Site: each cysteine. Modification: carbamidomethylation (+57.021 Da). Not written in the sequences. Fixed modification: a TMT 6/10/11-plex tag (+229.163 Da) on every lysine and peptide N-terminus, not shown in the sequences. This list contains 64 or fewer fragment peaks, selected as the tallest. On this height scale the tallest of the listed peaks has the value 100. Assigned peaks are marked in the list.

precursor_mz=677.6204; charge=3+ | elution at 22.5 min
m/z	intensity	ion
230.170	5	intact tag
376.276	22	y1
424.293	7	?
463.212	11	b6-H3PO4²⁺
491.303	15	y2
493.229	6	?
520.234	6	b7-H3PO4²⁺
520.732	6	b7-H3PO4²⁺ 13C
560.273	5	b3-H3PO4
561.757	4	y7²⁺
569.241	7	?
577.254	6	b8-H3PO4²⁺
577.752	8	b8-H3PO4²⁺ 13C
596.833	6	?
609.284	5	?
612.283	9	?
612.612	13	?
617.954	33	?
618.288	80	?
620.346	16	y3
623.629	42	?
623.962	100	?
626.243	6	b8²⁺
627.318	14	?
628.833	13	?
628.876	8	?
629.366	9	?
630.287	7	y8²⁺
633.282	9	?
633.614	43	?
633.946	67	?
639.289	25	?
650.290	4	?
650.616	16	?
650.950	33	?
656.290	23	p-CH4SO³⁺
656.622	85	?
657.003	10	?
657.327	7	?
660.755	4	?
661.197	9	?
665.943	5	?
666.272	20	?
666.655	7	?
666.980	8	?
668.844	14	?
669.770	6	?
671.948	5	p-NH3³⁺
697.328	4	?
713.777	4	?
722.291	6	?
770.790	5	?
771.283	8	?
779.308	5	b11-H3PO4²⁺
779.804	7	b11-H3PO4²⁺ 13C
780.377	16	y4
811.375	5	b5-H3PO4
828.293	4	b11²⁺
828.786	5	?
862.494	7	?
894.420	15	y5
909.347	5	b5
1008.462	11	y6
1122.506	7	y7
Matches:
#1 M(+15.99)NS(+79.97)NHNNNCEDK	99%
Modifications: oxidation on M1 and phosphorylation on S3; Chemical formula: C70[13C]8H126N23[15N]2O32PS2; Calculated monoisotopic mass: 2029.8389 Da; Mass error: +0.2 ppm; Intensity explained: 22%; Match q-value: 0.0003; Organism: Plasmodium falciparum; Neutral mass: 2029.839 Da

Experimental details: The material is from Plasmodium falciparum 3D7. Sample details: strain: 3D7 DiCre PP7-HA:loxP; material: schizonts (saponin-lysed parasite pellet); medium: RPMI 1640 with Albumax II in human erythrocytes; extract: SMOAC phosphopeptide enrichment, basic reversed-phase fractionation; tmt channels: vehicle (DMSO) vs rapamycin-induced PP7 disruption, 5 each; fraction: fraction 4. Digestion: trypsin. MS2 spectra: CID, acquired on Orbitrap Eclipse.